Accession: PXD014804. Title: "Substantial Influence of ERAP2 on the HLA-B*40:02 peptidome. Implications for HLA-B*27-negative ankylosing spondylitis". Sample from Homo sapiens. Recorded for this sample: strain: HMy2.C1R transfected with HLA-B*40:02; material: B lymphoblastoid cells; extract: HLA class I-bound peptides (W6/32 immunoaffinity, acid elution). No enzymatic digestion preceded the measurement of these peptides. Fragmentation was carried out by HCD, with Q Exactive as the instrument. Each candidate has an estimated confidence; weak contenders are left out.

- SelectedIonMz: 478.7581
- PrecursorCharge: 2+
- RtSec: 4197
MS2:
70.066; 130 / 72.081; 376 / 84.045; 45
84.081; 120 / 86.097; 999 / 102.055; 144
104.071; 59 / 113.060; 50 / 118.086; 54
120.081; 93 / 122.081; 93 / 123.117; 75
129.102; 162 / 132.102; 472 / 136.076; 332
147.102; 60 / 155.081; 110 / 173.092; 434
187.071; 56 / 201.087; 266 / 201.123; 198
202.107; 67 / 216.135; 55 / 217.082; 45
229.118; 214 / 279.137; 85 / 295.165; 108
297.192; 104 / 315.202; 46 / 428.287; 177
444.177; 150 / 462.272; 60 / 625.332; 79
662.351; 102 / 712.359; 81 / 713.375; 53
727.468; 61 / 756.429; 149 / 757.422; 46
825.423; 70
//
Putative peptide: AESKVFYL
Confidence: 0.90
Lower-ranked matches: none
Modifications: none; Calculated monoisotopic mass: 955.5015 Da; Precursor error: +0.2 ppm; Backbone bonds with an ion: 3 of 7; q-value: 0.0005; Protein match: 14-3-3 protein zeta/delta (YWHAZ, P63104); Protein positions: 112-119; Taxon: Homo sapiens; Neutral mass: 955.502 Da; Order not fixed by the main ion series: A1-E2, S3-F6
Peak annotations:
- V immonium, 72.081
- E-H2O immonium, 84.045
- K-NH3 immonium, 84.081
- L/I immonium, 86.097
- E immonium, 102.055
- F immonium, 120.081
- y1, 132.102
- Y immonium, 136.076
- a2, 173.092
- b2, 201.087
- int SK, 216.135
- int ES, 217.082
- y2, 295.165
- int SKV-H2O, 297.192
- int SKV, 315.202
- int SKVF, 462.272
- b6, 662.351
- y6, 756.429